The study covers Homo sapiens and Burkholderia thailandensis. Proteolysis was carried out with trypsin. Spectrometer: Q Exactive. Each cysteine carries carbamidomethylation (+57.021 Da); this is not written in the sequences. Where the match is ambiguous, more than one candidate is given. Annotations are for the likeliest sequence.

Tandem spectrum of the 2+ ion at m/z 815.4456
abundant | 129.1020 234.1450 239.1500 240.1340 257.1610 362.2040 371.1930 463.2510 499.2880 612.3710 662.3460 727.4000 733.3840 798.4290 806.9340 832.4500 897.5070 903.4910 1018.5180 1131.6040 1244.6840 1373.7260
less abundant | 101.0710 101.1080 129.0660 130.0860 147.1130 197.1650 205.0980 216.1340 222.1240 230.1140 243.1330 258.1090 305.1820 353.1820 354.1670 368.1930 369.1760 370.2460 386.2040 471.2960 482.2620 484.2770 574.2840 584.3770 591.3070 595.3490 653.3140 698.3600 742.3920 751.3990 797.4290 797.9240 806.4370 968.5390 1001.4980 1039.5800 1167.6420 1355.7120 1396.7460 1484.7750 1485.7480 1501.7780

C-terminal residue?
Lysine, written K.

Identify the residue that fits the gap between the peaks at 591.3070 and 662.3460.
The gap amounts to 71.0390; the matching residue is alanine (A) at residue mass 71.0371.

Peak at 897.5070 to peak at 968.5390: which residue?
The observed gap, 71.0320, agrees with the residue mass of alanine (A), 71.0371.

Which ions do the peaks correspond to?
mz,ion
147.1130,y1+
234.1450,y2+
305.1820,y3+
362.2040,y4+
463.2510,y5+
591.3070,y6+
662.3460,y7+
733.3840,y8+
832.4500,y9+
903.4910,y10+
1018.5180,y11+
1131.6040,y12+
1244.6840,y13+
1373.7260,y14+
1501.7780,y15+
751.3990,y15++
257.1610,b2+
386.2040,b3+
499.2880,b4+
612.3710,b5+
727.4000,b6+
798.4290,b7+
897.5070,b8+
968.5390,b9+
1039.5800,b10+
1167.6420,b11+
1396.7460,b14+
742.3920,b15++
129.1020,y1-H2O+
130.0860,y1-NH3+
216.1340,y2-H2O+
574.2840,y6-NH3+
1001.4980,y11-NH3+
1355.7120,y14-H2O+
239.1500,b2-H2O+
240.1340,b2-NH3+
368.1930,b3-H2O+
369.1760,b3-NH3+
482.2620,b4-NH3+
595.3490,b5-NH3+
101.1080,a1+
471.2960,a4+
584.3770,a5+
806.4370,prec-H2O++
806.9340,prec-NH3++
129.0660,int. GA
230.1140,int. QT
243.1330,int. EL
258.1090,int. QE
353.1820,int. QEL-H2O
371.1930,int. QEL
484.2770,int. QELI
101.0710,imm Q

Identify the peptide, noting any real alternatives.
{"KQELIDAVAAQTGASK": 0.99}

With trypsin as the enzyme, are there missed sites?
1 missed: after K1.

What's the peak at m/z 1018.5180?
Identity of m/z 1018.5180: y11+ - the last 11 residues (DAVAAQTGASK), charge 1+.

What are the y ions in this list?
y1, y2, y3, y4, y5, y6, y7, y8, y9, y10, y11, y12, y13, y14 and y15.